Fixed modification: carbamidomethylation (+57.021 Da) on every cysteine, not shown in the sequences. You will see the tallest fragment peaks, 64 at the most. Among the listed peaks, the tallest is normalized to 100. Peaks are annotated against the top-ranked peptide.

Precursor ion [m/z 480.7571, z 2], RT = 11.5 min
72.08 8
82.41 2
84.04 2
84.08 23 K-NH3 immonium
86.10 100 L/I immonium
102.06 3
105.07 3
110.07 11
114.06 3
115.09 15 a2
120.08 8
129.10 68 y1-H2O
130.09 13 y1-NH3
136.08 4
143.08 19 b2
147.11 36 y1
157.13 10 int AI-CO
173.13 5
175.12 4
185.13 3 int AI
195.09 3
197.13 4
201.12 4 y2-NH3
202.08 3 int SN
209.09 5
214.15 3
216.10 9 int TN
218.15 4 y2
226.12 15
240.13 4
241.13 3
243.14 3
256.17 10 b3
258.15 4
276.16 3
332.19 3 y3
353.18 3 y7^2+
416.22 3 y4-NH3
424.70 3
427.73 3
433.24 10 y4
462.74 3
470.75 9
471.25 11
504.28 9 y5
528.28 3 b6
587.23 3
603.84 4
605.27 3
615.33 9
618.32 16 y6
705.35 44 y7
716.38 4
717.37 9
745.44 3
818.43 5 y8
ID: AAISNATNAK [99%]
Modified residues: none; Theoretical neutral mass: 959.5036 Da; Mass error: -4.1 ppm; Matched intensity: 71%; Organism: Nasonia vitripennis; Neutral mass: 959.500 Da; Order not shown by the fragments: none

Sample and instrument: Sample source (organism): Nasonia vitripennis. Cleaved with trypsin. Spectra from Q Exactive HF.